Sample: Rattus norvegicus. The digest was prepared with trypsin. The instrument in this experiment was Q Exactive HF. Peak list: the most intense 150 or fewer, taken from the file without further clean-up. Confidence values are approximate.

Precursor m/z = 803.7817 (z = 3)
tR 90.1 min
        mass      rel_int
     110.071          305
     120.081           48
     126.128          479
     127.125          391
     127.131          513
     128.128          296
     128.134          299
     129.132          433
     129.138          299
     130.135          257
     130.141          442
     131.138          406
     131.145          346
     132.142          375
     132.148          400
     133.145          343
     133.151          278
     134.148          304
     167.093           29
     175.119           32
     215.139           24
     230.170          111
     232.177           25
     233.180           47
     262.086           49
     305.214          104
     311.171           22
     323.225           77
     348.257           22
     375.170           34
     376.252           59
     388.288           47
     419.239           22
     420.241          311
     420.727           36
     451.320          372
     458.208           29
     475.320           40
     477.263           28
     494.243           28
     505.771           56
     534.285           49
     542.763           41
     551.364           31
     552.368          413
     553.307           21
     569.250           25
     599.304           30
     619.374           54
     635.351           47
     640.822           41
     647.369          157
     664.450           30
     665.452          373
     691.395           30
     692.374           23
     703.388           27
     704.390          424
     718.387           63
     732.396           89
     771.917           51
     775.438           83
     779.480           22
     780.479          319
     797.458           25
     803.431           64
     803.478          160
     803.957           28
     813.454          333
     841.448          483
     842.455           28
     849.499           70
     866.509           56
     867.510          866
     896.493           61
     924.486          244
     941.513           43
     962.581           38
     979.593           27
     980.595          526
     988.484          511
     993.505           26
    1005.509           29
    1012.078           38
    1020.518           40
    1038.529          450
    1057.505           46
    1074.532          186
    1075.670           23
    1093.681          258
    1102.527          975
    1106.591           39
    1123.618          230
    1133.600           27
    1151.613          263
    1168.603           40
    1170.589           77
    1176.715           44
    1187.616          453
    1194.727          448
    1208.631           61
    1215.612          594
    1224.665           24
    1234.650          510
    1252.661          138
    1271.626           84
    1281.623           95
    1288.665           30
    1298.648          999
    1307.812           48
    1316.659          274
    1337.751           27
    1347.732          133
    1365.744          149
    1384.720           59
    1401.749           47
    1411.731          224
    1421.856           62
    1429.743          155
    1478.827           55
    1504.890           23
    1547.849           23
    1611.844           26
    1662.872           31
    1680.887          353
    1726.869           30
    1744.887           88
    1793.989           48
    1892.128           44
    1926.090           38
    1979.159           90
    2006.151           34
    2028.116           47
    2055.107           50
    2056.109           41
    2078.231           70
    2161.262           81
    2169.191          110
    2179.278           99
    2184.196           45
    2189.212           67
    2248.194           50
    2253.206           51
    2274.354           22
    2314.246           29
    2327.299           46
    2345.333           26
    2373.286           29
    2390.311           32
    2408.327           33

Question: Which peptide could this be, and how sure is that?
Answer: [TMTpro]-N[Deamidated]GGLGHM[Oxidation]NITLLSDLTK[TMTpro] (confidence 0.99)

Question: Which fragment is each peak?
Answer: imm(H) (110.071), reporter (126.128), reporter (127.125), reporter (127.131), reporter (128.128), reporter (128.134), reporter (129.132), reporter (129.138), reporter (130.135), reporter (130.141), reporter (131.138), reporter (131.145), reporter (132.142), reporter (132.148), reporter (133.145), reporter (133.151), reporter (134.148), internal IT (215.139), internal M[Oxidation]N (262.086), intact tag (305.214), internal M[Oxidation]NI (375.170), b1 (420.241), y1 (451.320), b2 (477.263), b3 (534.285), b8-H2O²⁺ (542.763), y2 (552.368), b9-H2O²⁺ (599.304), a4 (619.374), b4 (647.369), y3 (665.452), b5 (704.390), b12²⁺ (771.917), y4 (780.479), a6 (813.454), b6 (841.448), b6 M+1 (842.455), y5-H2O (849.499), y5 (867.510), b7-CH4SO (924.486), y6-H2O (962.581), y6 (980.595), b7 (988.484), b8-CH4SO (1038.529), a8 (1074.532), y7-H2O (1075.670), y7 (1093.681), b8 (1102.527), b9-CH4SO (1151.613), y8-H2O (1176.715), a9 (1187.616), y8 (1194.727), b9 (1215.612), b10-CH4SO (1252.661), a10 (1288.665), b10-H2O (1298.648), y9 (1307.812), b10 (1316.659), b11-CH4SO (1365.744), a11 (1401.749), b11-H2O (1411.731), y10 (1421.856), b11 (1429.743), b12-CH4SO (1478.827), y11-CH4SO (1504.890), b13-H2O (1611.844), b14-CH4SO (1680.887), b14-H2O (1726.869), b14 (1744.887), y16-CH4SO (1926.090)

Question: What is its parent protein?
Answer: Thioredoxin-dependent peroxide reductase, mitochondrial (Prdx3, Q9Z0V6), residues 151 to 167.

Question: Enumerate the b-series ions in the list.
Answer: b1, b2, b3, b4, b5, b6, b7, b8, b9, b10, b11, b12 and b14.